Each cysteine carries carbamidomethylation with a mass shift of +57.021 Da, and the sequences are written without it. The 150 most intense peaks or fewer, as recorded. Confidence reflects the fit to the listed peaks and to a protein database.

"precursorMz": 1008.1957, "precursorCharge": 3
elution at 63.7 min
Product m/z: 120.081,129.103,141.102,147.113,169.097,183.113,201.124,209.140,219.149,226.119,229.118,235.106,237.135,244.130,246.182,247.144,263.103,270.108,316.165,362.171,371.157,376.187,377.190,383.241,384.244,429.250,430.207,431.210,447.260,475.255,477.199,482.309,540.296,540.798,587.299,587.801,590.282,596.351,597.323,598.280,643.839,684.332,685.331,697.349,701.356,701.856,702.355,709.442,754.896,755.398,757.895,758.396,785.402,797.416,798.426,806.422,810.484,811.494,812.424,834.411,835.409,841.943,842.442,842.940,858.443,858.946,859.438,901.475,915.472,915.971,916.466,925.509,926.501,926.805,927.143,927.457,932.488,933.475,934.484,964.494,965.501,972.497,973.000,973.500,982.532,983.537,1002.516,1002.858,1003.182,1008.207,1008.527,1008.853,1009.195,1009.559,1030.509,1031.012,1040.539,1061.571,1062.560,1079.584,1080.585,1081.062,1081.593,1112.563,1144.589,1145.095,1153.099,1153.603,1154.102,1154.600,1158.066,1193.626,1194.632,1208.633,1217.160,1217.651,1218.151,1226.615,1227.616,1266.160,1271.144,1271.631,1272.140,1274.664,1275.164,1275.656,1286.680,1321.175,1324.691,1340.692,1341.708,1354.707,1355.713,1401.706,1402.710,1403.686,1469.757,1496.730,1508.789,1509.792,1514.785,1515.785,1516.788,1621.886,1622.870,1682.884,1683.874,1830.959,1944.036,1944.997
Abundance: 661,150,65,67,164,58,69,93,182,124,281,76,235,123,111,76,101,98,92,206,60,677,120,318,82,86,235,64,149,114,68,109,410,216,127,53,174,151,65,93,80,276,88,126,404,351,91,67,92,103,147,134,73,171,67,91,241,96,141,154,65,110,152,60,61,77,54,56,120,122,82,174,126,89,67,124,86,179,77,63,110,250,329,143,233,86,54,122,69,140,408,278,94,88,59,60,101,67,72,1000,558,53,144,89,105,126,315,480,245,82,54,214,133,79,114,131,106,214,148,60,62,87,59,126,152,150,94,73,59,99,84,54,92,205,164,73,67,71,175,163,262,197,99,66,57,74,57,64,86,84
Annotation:
- 1079.584: y10
- 376.187: b3
- 120.081: imm. F
- 1080.585: y10 isotope
- 1153.603: y21++ isotope
- 540.296: y10++
- 1008.527: precursor+++ isotope
- 701.356: b12++
- 701.856: b12++ isotope
- 973.000: b17++ isotope
- 383.241: y3
- 1153.099: y21++
- 229.118: b2
- 1008.853: precursor+++ 2nd isotope
- 684.332: int. PSLRDD
- 1514.785: b13
- 972.497: b17++
- 1154.102: y21++ 2nd isotope
- 810.484: y7
- 237.135: int. VH
- 430.207: int. PAFN
- 982.532: y9
- 540.798: y10++ isotope
- 1193.626: y11
- 362.171: int. DFV
- 1401.706: b12
- 1515.785: b13 isotope
- 219.149: int. FV-CO
- 1508.789: y14
- 925.509: y8
- 590.282: b5
- 797.416: b7-H2O
- 1402.710: b12 isotope
- 169.097: int. PA
- 1509.792: y14 isotope
- 842.442: b15++ isotope
- 1275.164: y23++ isotope
- 596.351: y5
- 129.103: y1-H2O
- 1275.656: y23++ 2nd isotope
- 447.260: a4
- 757.895: b13++
- 1081.593: y10 2nd isotope
- 973.500: b17++ 2nd isotope
- 1008.207: precursor+++
- 758.396: b13++ isotope
- 1194.632: y11 isotope
- 1217.651: y22++ isotope
- 1274.664: y23++
- 1145.095: y21-NH3++ isotope
- 926.501: y8 isotope
- 244.130: int. DK
- 915.971: b16++ isotope
- 1002.858: precursor-NH3+++ isotope
- 377.190: b3 isotope
- 915.472: b16++
- 475.255: b4
- 1217.160: y22++
- 246.182: y2
- 965.501: y9-NH3
- 841.943: b15++
- 482.309: y4
- 1218.151: y22++ 2nd isotope
- 1144.589: y21-NH3++
- 755.398: y14++ isotope
- 263.103: int. DF
- 1040.539: b19-H2O++
- 1516.788: b13 2nd isotope
- 1340.692: y12
- 270.108: int. PGD
- 811.494: y7 isotope
- 1286.680: b11
- 1009.195: precursor+++ 3rd isotope
- 209.140: int. VH-CO
- 598.280: int. PGDTIN
- 754.896: y14++
- 316.165: int. PAF
- 806.422: b14++
- 702.355: b12++ 2nd isotope
- 685.331: int. PSLRDD isotope
- 1271.631: b23++ isotope
- 429.250: int. IPAF
- 983.537: y9 isotope
- 1341.708: y12 isotope
- 916.466: b16++ 2nd isotope
- 384.244: y3 isotope
- 1154.600: y21++ 3rd isotope
- 643.839: b11++
- 1208.633: y22-NH3++
- 247.144: int. FV
- 235.106: int. DF-CO
- 1682.884: b15
- 1062.560: y10-NH3
- 1003.182: precursor-NH3+++ 2nd isotope
- 201.124: a2
- 477.199: int. DFVD
- 798.426: b7-H2O isotope
- 147.113: y1
- 1061.571: y10-H2O
- 709.442: y6
- 1621.886: y15
- 141.102: int. PA-CO
- 597.323: y11++
- 431.210: int. PAFN isotope
- 1271.144: b23++
- 842.940: b15++ 2nd isotope
- 371.157: int. PGDT
- 1266.160: y23-NH3++
- 1272.140: b23++ 2nd isotope
- 1683.874: b15 isotope
- 1622.870: y15 isotope
- 1002.516: precursor-NH3+++
Interpretation: LDFVDKPSLRDDIPAFNPGDTINVHVK (prob. 99%)
Modified residues: none
Formula: C136H212N36O42
Calculated mass: 3021.5560 Da
Error: +3.1 ppm
Intensity explained: 85%
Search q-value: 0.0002
From protein: Large ribosomal subunit protein bL19 (rplS, P9WHC9)
Organism: Mycobacterium tuberculosis
Precursor neutral mass: 3021.565 Da
Order not shown by the fragments: L1-D2, P7-D11

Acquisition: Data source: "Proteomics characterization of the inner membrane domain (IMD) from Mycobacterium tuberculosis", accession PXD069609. The sample originates from Mycobacterium tuberculosis TBR27. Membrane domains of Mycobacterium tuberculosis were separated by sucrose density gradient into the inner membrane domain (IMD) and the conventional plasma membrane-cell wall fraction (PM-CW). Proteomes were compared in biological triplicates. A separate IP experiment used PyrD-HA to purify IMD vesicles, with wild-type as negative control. Sample details: material: inner membrane domain fraction; medium: Middlebrook 7H9 with OADC. The protease used was trypsin. For these measurements the instrument was Q Exactive.